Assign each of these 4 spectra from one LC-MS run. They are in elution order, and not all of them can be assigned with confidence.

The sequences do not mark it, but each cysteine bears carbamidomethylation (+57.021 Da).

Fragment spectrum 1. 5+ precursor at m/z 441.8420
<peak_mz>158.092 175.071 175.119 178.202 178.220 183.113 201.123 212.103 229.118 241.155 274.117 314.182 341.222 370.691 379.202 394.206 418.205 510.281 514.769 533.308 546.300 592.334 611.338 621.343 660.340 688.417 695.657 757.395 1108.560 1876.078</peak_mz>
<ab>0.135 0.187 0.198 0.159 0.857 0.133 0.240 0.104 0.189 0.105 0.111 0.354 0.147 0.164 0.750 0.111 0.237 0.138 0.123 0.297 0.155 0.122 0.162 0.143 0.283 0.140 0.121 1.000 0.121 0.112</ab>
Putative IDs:
#1 LDSGK[GG]ELHINLIPNKQDR as its M+1 isotope 90%
PTMs: a diglycine remnant of ubiquitin on K5 | Matched intensity: 51% | Source protein: Heat shock protein HSP 90-alpha (HSP90AA1, P07900) | Protein positions: 70-87 | Species: Homo sapiens
Annotated peaks: 158.092 = y1-NH3; 175.119 = y1; 201.123 = a2; 212.103 = int PN; 229.118 = b2; 370.691 = y6-NH3++; 379.202 = y6++; 418.205 = y3; 546.300 = y4; 611.338 = y14+++; 660.340 = y5; 757.395 = y6

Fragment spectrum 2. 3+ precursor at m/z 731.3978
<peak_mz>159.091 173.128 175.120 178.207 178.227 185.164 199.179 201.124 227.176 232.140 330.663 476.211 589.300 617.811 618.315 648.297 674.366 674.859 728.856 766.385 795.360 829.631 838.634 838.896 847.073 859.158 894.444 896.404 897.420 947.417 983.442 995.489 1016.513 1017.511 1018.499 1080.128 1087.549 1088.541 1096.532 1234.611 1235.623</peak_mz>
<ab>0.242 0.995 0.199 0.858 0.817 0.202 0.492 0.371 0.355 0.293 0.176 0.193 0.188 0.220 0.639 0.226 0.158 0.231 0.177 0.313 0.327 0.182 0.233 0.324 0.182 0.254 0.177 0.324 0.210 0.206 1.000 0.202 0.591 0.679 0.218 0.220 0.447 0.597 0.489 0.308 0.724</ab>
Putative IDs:
#1 QKELLLQK[GG]LSTFEETNR as its M+1 isotope 80%
#2 QK[GG]ELLLQKLSTFEETNR as its M+1 isotope 5%
Source protein: Outer dense fiber protein 2 (ODF2, Q5BJF6) | Protein positions: 252-268 | Species: Homo sapiens
Annotated peaks (best match): 175.120 = y1; 648.297 = y5; 795.360 = y6; 896.404 = y7; 983.442 = y8; 1096.532 = y9

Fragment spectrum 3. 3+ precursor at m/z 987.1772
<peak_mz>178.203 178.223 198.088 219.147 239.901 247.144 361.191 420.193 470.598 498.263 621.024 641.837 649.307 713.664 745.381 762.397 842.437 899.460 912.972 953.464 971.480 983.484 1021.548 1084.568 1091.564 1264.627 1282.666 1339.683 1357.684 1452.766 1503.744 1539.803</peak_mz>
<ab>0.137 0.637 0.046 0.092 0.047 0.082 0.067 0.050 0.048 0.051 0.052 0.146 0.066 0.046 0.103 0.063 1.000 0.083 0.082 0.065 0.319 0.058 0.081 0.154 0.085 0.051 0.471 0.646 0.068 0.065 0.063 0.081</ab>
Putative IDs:
#1 FVNTGFIK[GG]NPSTSLGPTLEPEEVVNR 90%
PTMs: a diglycine remnant of ubiquitin on K8 | Matched intensity: 68% | Source protein: Estradiol 17-beta-dehydrogenase 11 (HSD17B11, Q8NBQ5) | Protein positions: 220-245 | Species: Homo sapiens | Peptide ends: one end was not made by the enzyme
Annotated peaks: 219.147 = a2; 247.144 = b2; 361.191 = b3; 641.837 = y11++; 745.381 = y6; 842.437 = y7; 912.972 = y17++; 953.464 = y8-H2O; 971.480 = y8; 1021.548 = b8; 1084.568 = y9; 1282.666 = y11; 1339.683 = y12; 1452.766 = y13; 1539.803 = y14

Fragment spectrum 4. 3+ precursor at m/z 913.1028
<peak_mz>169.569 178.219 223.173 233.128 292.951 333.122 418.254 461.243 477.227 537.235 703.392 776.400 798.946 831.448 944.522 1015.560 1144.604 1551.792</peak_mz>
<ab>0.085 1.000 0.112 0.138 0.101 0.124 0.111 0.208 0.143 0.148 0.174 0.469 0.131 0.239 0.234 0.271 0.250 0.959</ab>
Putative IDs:
#1 MSNYDTDLFVPYFEAIQK[GG]GTGAR 90%
PTMs: a diglycine remnant of ubiquitin on K18 | Matched intensity: 63% | Source protein: Alanine--tRNA ligase, cytoplasmic (AARS1, P49588) | Protein positions: 255-277 | Species: Homo sapiens
Annotated peaks: 333.122 = b3; 461.243 = y5; 537.235 = int PYFE; 703.392 = y6; 776.400 = y13++; 831.448 = y7; 944.522 = y8; 1015.560 = y9; 1144.604 = y10; 1551.792 = y13

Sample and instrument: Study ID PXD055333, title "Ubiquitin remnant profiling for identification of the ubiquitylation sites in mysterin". Sample organism: Homo sapiens. HEK293T lysates trypsin-digested; K-ε-GG ubiquitin remnant peptides enriched (PTMScan kit); EASY-nLC 1200 C18 120-min gradient; Orbitrap Fusion Lumos DDA, HCD 30%. Recorded for this sample: strain: HEK293T; material: cells; genotype: mysterin RING finger and ATPase mutant (H4014N/K2426A/K2775A) overexpression; extract: K-ε-GG ubiquitin remnant peptide enrichment. Enzymatic digestion was performed using trypsin. Acquisition details: instrument Orbitrap Fusion Lumos, fragmentation HCD.